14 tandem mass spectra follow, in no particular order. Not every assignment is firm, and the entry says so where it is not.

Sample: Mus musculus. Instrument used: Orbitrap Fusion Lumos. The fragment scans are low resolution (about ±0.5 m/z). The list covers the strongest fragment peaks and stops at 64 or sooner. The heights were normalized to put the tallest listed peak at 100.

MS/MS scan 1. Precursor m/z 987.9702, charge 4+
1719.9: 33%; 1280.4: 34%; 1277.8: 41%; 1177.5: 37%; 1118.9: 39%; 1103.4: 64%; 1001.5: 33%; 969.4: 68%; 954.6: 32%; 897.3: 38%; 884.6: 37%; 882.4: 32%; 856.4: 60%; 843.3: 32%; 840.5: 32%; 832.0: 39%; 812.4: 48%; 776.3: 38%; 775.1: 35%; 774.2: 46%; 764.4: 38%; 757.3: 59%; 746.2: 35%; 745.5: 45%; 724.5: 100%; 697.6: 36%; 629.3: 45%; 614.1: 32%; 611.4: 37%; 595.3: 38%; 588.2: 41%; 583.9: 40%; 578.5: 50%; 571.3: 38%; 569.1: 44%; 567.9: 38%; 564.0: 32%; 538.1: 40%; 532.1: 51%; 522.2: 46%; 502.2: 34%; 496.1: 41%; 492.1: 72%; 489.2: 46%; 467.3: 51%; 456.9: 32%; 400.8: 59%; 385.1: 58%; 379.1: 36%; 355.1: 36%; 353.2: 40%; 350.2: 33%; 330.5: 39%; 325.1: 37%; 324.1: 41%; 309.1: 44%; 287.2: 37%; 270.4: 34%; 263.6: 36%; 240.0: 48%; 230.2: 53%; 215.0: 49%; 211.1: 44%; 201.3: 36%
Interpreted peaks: no assignments
Shortlist: none found

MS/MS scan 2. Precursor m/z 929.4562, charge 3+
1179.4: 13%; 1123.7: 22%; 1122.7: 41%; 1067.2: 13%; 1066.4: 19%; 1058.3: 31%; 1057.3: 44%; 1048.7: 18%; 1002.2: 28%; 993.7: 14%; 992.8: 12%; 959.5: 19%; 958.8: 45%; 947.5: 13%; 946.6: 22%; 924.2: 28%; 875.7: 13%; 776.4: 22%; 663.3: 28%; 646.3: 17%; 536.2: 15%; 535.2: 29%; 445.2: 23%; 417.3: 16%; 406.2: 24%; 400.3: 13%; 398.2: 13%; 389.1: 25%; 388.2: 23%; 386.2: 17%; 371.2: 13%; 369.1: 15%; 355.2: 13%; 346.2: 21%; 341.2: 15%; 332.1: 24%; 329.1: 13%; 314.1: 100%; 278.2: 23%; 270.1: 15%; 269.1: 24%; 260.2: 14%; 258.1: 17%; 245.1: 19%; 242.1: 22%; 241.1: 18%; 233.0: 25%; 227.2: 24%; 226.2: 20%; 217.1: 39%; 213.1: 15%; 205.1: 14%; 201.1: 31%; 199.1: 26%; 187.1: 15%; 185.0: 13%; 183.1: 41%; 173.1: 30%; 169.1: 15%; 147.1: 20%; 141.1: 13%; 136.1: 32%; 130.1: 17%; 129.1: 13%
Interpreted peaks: 147.1 y1; 278.2 y2; 406.2 y3; 535.2 y4; 663.3 y5; 776.4 y6; 946.6 y8; 875.7 y14²⁺; 201.1 b2; 332.1 b3; 445.2 b4; 130.1 y1-NH3; 260.2 y2-H2O; 388.2 y3-H2O; 646.3 y5-NH3; 1002.2 y17-H3PO4²⁺; 1122.7 y19-H3PO4²⁺; 183.1 b2-H2O; 314.1 b3-H2O; 173.1 a2; 417.3 a4; 389.1 y3-NH3 or y6²⁺; 947.5 y8 isotope
Shortlist:
- VTMILQS(+79.97)PSFREELEGLIQEQMK [0.65]
- VTMILQSPS(+79.97)FREELEGLIQEQMK [0.35]
The peaks do not settle the modification site.

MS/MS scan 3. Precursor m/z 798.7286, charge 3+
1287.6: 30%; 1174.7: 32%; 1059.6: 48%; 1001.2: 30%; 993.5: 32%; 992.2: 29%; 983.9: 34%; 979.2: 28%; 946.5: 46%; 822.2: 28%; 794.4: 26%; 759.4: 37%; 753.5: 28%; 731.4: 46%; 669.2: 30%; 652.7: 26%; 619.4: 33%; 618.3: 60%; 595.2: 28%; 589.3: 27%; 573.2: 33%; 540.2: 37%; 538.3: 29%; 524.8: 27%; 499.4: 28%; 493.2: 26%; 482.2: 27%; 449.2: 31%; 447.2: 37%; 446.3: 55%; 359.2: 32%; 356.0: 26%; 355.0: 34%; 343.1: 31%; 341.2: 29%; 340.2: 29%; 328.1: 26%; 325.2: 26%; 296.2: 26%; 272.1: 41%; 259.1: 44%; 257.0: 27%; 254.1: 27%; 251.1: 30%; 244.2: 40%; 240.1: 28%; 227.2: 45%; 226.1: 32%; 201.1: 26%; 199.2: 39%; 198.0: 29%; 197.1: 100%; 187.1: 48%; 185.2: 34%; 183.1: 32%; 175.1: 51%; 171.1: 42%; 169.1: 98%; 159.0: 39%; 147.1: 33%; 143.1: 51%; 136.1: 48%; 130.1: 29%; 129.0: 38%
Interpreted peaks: no assignments
Shortlist: no peptide assigned

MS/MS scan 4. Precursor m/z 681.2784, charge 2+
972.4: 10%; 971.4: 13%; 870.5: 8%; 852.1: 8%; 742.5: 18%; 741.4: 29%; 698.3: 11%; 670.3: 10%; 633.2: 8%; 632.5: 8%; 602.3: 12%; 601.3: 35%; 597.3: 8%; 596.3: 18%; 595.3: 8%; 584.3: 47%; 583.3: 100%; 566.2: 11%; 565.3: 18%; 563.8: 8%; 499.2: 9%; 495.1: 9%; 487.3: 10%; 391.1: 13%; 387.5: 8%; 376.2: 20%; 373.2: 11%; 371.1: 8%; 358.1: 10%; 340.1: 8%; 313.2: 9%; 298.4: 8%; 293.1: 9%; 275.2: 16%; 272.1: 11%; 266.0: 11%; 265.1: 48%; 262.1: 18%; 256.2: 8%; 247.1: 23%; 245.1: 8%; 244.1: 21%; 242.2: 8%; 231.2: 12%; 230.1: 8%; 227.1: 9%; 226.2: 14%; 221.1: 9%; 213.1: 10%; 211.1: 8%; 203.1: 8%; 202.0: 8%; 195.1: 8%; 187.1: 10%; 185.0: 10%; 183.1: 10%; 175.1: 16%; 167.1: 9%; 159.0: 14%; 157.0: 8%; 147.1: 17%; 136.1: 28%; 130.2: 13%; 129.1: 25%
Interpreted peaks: 147.1 y1; 262.1 y2; 391.1 y3; 601.3 y5; 293.1 b2; 129.1 y1-H2O; 244.1 y2-H2O; 373.2 y3-H2O; 487.3 y4-NH3; 583.3 y5-H2O; 670.3 y6-H3PO4; 741.4 y7-H3PO4; 371.1 y7-H3PO4²⁺; 870.5 y8-H3PO4; 275.2 b2-H2O; 376.2 b3-H2O; 265.1 a2; 495.1 a4; 971.4 y9-H3PO4 or b8; 632.5 parent-H3PO4²⁺; 136.1 immonium Y; 584.3 y5-H2O isotope; 602.3 y5 isotope
Shortlist:
- EYTEAS(+79.97)PLEDK [0.98]
Bonds covered: 5 of 10

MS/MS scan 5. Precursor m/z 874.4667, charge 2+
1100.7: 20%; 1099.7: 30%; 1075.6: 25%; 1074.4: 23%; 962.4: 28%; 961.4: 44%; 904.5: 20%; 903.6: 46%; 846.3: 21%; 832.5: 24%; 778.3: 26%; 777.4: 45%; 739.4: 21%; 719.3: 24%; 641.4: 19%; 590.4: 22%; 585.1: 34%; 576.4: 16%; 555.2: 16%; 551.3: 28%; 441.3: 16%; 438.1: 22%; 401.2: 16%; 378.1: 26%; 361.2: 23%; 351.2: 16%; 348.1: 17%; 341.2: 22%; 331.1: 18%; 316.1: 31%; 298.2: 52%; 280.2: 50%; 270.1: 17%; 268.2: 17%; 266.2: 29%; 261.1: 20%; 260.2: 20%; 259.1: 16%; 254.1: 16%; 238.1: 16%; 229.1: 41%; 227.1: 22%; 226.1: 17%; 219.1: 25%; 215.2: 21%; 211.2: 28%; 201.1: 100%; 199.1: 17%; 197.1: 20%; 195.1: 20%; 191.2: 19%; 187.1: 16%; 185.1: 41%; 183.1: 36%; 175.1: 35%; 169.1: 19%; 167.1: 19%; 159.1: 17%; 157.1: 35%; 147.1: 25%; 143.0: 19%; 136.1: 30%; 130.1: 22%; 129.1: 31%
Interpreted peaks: 147.1 y1; 260.2 y2; 361.2 y3; 590.4 y5; 719.3 y6; 832.5 y7; 903.6 y8; 1099.7 y10; 185.1 b2; 129.1 y1-H2O; 585.1 y11-H3PO4²⁺; 167.1 b2-H2O; 254.1 b3-H2O; 351.2 b4-H2O; 551.3 b6-H3PO4; 157.1 a2; 341.2 a4; 904.5 y8 isotope; 1100.7 y10 isotope
Shortlist:
- ALSPLS(+79.97)PVAIEQTTLK [0.70]
- ALS(+79.97)PLSPVAIEQTTLK [0.25]
The peaks do not settle the modification site.

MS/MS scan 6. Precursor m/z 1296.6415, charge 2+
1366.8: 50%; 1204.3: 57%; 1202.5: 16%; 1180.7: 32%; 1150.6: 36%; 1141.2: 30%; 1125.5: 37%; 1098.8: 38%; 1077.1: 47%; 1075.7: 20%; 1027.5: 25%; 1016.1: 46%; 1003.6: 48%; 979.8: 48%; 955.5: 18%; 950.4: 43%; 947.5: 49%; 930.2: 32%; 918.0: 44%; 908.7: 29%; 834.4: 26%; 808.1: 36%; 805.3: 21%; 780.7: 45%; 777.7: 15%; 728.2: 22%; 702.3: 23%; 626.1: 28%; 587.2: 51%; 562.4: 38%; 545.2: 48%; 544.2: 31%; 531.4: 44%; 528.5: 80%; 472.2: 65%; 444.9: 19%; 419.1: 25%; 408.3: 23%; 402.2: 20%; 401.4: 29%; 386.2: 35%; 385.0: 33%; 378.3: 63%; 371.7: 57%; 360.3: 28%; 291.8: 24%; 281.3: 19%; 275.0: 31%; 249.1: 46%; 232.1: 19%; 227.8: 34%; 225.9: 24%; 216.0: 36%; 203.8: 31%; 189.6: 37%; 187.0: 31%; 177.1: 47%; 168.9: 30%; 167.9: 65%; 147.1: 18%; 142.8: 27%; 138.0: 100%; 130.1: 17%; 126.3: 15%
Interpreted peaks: no assignments
Shortlist: unidentified

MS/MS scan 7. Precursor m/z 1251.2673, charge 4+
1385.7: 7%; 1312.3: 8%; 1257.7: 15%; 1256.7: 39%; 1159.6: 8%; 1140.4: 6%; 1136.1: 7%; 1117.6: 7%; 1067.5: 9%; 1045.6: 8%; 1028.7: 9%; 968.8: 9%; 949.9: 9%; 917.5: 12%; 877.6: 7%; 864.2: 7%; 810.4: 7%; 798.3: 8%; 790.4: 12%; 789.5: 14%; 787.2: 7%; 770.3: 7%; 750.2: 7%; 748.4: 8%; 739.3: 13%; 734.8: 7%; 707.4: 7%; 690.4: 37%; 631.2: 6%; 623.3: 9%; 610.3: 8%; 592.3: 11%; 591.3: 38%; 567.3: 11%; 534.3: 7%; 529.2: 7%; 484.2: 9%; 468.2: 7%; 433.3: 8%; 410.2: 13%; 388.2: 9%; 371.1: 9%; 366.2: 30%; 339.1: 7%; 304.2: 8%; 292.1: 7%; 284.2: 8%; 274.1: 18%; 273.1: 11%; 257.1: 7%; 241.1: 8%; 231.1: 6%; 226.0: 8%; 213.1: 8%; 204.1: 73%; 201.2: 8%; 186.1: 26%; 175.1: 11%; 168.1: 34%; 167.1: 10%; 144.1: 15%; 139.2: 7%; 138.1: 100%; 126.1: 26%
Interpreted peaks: 175.1 y1; 304.2 y2; 433.3 y3; 534.3 y4; 591.3 y5; 690.4 y6; 789.5 y7; 917.5 y8; 1045.6 y9; 1159.6 y10; 1256.7 y11; 1385.7 y12; 339.1 b3; 410.2 b4; 241.1 b5²⁺; 610.3 b6; 739.3 b7; 810.4 b8; 484.2 b10-H3PO4²⁺; 734.8 b14-H3PO4²⁺; 864.2 b16-H3PO4²⁺; 1257.7 y11 isotope
Shortlist:
- SNHAAEEAS(+79.97)SEDEEEEEVQAMQSFNSAQQNETEPNQQVVGTEER [0.40]
- SNHAAEEASS(+79.97)EDEEEEEVQAMQSFNSAQQNETEPNQQVVGTEER [0.35]
- SNHAAEEASSEDEEEEEVQAMQSFNSAQQNET(+79.97)EPNQQVVGTEER [0.10]
- SNHAAEEASSEDEEEEEVQAMQS(+79.97)FNSAQQNETEPNQQVVGTEER [0.05]
The peaks do not settle the modification site.

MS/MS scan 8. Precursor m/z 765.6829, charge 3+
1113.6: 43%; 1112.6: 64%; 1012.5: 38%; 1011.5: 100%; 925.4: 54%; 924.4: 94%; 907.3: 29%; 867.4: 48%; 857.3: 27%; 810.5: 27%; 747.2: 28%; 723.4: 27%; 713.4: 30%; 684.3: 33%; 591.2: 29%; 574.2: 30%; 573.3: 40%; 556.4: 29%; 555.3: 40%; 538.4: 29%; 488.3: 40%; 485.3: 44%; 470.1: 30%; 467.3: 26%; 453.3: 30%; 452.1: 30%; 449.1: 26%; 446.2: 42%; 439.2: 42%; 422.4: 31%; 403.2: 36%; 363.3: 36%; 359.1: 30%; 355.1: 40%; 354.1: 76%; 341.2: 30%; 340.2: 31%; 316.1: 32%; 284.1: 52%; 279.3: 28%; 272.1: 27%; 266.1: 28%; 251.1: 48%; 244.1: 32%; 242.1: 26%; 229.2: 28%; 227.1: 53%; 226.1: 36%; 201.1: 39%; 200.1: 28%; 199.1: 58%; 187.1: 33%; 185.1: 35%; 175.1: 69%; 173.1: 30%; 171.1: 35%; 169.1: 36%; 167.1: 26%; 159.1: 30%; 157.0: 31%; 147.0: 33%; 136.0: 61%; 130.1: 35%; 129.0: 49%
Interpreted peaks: 175.1 y1; 359.1 y3; 446.2 y4; 723.4 y6; 810.5 y7; 867.4 y8; 924.4 y9; 1011.5 y10; 1112.6 y11; 857.3 y17²⁺; 470.1 b4; 229.2 y2-NH3; 907.3 y9-NH3; 227.1 a2; 157.0 b2-H3PO4 or y1-H2O; 136.0 immonium Y; 1012.5 y10 isotope; 1113.6 y11 isotope
Shortlist:
- SS(+79.97)SQIPEGFGLTSGGSNYSLAR [0.70]
- S(+79.97)SSQIPEGFGLTSGGSNYSLAR [0.20]
- SSS(+79.97)QIPEGFGLTSGGSNYSLAR [0.05]
The peaks do not settle the modification site.

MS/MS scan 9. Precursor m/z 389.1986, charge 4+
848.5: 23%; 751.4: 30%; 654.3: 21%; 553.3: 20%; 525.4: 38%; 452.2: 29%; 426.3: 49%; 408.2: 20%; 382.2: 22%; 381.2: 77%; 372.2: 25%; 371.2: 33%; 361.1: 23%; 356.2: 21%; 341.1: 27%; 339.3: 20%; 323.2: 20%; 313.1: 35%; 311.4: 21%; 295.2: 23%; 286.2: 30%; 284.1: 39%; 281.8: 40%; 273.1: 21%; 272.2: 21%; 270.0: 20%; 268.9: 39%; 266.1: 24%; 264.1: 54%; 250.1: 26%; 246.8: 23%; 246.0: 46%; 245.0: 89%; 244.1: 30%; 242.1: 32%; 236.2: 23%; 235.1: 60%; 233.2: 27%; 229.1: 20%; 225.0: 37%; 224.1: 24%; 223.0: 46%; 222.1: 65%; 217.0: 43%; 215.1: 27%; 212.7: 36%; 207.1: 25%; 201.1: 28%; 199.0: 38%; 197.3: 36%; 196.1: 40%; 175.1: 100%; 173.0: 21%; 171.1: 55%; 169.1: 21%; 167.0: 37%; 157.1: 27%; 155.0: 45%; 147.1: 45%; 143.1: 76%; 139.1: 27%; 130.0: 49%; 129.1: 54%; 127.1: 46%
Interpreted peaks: 147.1 y1; 284.1 y2; 381.2 y3; 452.2 y4; 553.3 y5; 654.3 y6; 751.4 y7; 848.5 y8; 143.1 b2; 242.1 b3; 341.1 b4; 129.1 y1-H2O; 266.1 y2-H2O; 323.2 b4-H2O; 382.2 y3 isotope
Shortlist:
- AAVVTS(+79.97)PPPTTAPHK [0.70]
- AAVVT(+79.97)SPPPTTAPHK [0.30]
The peaks do not settle the modification site.

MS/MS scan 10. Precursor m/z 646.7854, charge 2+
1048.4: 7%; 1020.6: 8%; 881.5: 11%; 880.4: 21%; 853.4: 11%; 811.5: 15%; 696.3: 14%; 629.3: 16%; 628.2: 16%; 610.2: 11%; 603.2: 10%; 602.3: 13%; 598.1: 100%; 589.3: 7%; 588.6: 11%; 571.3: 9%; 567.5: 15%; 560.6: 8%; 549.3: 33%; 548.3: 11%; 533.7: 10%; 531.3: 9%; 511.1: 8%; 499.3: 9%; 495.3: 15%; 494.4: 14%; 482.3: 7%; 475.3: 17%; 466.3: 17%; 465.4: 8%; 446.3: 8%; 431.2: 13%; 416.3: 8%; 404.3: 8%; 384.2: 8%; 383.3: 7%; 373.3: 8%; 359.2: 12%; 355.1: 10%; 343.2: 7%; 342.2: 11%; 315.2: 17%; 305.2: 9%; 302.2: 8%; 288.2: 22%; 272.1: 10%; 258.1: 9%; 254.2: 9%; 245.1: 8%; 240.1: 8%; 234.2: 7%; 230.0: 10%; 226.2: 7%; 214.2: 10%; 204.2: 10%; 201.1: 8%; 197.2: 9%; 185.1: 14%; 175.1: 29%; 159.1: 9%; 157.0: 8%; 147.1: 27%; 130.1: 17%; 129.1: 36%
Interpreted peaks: 147.1 y1; 315.2 y3; 482.3 y4; 214.2 b2; 342.2 b3; 696.3 b7; 811.5 b8; 129.1 y1-H2O; 201.1 y2-NH3; 384.2 y4-H3PO4; 499.3 y5-H3PO4; 628.2 y6-H3PO4; 853.4 y9-H3PO4; 197.2 b2-NH3; 549.3 b6-H2O; 880.4 b9-H3PO4; 1048.4 b11-H3PO4; 598.1 parent-H3PO4²⁺; 881.5 b9-H3PO4 isotope
Shortlist:
- GRQPGAEDS(+79.97)PAK [0.99]
Bonds covered: 6 of 11

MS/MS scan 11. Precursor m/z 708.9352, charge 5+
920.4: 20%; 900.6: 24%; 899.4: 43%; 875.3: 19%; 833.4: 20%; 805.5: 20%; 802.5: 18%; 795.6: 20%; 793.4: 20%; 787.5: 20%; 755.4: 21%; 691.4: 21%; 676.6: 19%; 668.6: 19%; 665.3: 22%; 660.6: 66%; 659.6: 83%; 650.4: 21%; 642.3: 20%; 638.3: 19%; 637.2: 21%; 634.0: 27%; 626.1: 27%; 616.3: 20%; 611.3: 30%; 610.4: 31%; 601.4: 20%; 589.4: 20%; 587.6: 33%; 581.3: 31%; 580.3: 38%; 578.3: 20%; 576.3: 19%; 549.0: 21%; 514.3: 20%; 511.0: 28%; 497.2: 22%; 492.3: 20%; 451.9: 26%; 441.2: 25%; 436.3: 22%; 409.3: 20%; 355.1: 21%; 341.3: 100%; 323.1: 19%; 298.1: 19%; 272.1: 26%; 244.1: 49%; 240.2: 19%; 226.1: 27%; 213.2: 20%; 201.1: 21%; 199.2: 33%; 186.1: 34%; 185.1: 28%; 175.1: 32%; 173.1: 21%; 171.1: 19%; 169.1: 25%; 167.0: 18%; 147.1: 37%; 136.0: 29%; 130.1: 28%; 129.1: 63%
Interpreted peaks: no assignments
Shortlist: no peptide assigned

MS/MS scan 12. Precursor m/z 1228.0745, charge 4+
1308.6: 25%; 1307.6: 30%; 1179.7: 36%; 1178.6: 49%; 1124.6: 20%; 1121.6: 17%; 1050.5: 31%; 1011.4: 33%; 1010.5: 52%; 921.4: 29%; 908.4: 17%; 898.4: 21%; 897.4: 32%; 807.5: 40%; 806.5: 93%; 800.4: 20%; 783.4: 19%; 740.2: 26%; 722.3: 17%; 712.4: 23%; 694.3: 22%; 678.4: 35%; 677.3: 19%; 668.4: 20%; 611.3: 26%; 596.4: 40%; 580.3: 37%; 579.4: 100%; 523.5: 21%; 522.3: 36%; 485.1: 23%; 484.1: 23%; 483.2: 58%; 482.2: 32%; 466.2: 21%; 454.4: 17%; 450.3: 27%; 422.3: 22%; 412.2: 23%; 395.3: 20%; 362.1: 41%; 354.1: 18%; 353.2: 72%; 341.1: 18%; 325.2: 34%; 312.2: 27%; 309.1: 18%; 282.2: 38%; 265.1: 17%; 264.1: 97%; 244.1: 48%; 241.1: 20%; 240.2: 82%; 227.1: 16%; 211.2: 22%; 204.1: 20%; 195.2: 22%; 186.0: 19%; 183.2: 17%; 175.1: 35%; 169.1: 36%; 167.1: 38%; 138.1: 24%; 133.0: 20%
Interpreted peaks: no assignments
Shortlist: unknown

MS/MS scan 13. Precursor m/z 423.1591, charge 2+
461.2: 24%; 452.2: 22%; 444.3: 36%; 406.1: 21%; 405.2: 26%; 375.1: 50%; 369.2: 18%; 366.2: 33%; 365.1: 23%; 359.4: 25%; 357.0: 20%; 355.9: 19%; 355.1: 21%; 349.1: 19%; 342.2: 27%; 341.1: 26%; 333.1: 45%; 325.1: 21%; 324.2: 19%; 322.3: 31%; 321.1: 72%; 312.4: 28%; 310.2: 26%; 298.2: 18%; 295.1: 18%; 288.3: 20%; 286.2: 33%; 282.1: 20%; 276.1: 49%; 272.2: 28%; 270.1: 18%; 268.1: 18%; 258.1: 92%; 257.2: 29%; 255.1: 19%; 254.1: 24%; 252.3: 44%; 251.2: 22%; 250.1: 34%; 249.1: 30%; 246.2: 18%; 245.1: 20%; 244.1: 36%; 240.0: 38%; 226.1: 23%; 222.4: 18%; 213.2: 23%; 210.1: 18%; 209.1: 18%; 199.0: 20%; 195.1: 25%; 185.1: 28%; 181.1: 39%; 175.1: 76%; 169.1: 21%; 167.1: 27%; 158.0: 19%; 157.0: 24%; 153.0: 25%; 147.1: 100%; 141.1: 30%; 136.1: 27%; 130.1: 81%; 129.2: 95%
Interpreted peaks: no assignments
Shortlist: unidentified

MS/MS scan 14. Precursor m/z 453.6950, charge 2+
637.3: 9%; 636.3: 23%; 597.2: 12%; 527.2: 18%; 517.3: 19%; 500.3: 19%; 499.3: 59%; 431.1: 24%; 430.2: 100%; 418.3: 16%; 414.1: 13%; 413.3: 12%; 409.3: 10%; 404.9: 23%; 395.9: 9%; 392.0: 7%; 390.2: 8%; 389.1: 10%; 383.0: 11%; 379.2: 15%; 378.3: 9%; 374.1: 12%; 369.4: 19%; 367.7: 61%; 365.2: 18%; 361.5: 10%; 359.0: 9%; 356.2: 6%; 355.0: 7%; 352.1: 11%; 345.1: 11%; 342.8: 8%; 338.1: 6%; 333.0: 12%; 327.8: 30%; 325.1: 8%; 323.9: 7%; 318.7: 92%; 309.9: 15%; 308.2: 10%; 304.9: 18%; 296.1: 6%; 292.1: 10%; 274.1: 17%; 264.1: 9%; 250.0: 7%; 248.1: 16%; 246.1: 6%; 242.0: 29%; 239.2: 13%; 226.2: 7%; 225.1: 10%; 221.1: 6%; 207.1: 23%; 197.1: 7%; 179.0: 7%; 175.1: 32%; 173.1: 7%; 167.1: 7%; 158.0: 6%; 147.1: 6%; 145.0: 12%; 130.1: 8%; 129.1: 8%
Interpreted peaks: 175.1 y1; 246.1 y2; 430.2 y4; 597.2 y5; 367.7 y6²⁺; 418.3 y7²⁺; 173.1 b2; 158.0 y1-NH3; 499.3 y5-H3PO4; 636.3 y6-H3PO4; 318.7 y6-H3PO4²⁺; 292.1 b3-H2O; 379.2 b4-H3PO4; 145.0 a2; 404.9 parent-H3PO4²⁺; 431.1 y4 isotope; 500.3 y5-H3PO4 isotope; 637.3 y6-H3PO4 isotope
Shortlist:
- ATHS(+79.97)PSAR [0.98]
Bonds covered: 6 of 7